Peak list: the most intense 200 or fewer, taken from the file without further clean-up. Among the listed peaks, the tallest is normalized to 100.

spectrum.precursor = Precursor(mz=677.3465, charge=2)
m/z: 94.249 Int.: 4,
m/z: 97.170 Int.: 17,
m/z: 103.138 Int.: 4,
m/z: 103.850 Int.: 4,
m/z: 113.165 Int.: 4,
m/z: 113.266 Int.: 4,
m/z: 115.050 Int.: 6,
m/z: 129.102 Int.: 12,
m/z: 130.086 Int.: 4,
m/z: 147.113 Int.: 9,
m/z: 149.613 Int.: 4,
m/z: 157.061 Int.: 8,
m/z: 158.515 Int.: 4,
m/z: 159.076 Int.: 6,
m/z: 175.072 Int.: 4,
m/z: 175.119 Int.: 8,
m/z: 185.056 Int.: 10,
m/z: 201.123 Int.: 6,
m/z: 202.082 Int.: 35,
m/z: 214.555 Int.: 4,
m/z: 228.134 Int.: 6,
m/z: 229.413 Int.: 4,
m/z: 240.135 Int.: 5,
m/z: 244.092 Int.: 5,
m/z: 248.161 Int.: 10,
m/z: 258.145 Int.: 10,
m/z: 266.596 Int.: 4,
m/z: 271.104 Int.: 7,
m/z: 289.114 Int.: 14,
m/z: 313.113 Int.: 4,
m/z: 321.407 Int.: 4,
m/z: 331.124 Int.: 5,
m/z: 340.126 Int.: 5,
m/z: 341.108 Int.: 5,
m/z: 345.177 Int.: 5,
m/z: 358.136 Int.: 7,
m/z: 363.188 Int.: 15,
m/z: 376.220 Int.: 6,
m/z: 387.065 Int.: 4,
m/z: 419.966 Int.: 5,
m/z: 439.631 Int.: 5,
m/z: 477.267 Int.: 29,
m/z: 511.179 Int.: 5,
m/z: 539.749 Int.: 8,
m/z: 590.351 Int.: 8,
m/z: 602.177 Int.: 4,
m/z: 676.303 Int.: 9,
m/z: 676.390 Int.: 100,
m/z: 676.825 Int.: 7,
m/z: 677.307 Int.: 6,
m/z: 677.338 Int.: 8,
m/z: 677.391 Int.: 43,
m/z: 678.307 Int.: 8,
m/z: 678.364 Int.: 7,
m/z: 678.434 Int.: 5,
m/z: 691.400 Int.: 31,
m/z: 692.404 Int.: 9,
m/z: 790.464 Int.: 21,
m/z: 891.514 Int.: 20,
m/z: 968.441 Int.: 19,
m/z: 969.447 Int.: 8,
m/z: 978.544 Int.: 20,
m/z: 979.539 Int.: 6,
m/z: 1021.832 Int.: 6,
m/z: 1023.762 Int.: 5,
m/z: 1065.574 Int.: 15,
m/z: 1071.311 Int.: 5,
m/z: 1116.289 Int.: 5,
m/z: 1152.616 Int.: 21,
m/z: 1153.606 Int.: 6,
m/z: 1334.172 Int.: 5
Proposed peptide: SNSSSTVTITQTK
Confidence in the match: very strong, 99%
Alternatives: n/a
Explained intensity: 42%
Backbone bonds with an ion: 11 of 12
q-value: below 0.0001
Source protein: DNA topoisomerase 3-alpha (Top3alpha, Q9NG98)
Residues: 1121-1133
Observed mass: 1352.678 Da
Order not shown by the fragments: S1-N2
What each peak is:
147.113,y1
248.161,y2
376.220,y3
477.267,y4
590.351,y5
691.400,y6
790.464,y7
891.514,y8
978.544,y9
1065.574,y10
1152.616,y11
202.082,b2
289.114,b3
129.102,y1-H2O
130.086,y1-NH3
185.056,b2-NH3
271.104,b3-H2O
358.136,b4-H2O
157.061,internal SS-H2O
175.072,internal SS
201.123,internal TV
692.404,y6 13C
979.539,y9 13C

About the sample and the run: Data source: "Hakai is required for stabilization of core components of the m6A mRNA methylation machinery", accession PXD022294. The sample analysed here came from Drosophila melanogaster. Conditions of this sample: strain: S2R+; material: cells; genotype: control knockdown (lacZ dsRNA). The digest was prepared with trypsin. The fragmentation method was HCD, and the measurements were made on Q Exactive Plus.